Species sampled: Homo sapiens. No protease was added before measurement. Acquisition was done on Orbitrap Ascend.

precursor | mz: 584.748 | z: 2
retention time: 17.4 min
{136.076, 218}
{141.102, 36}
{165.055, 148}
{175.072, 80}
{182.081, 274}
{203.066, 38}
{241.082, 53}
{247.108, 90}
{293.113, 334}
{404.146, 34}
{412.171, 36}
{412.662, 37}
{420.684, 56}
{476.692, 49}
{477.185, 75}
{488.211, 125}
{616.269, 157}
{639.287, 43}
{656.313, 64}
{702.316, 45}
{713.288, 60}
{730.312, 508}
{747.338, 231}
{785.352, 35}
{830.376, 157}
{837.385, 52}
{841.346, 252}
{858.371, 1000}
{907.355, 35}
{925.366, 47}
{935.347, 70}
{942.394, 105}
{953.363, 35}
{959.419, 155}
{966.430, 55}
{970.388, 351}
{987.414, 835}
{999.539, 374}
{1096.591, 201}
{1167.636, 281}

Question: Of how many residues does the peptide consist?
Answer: A total of 9 residues.

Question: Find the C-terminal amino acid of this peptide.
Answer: Y, that is, tyrosine.

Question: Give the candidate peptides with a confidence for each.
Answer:
#1 DSERQNQEY [0.99]

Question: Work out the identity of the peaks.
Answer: 182.08 -> y1+, 837.39 -> y6+, 966.43 -> y7+, 203.07 -> b2+, 488.21 -> b4+, 616.27 -> b5+, 730.31 -> b6+, 858.37 -> b7+, 987.41 -> b8+, 293.11 -> y2-H2O+, 713.29 -> b6-NH3+, 841.35 -> b7-NH3+, 420.68 -> b7-H2O++, 970.39 -> b8-NH3+, 175.07 -> a2+, 702.32 -> a6+, 830.38 -> a7+, 959.42 -> a8+, 136.08 -> imm. Y

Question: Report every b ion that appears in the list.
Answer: b2, b4, b5, b6, b7 and b8.

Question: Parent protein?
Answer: Keratin, type I cytoskeletal 19 (KRT19, P08727), residues 355 to 363.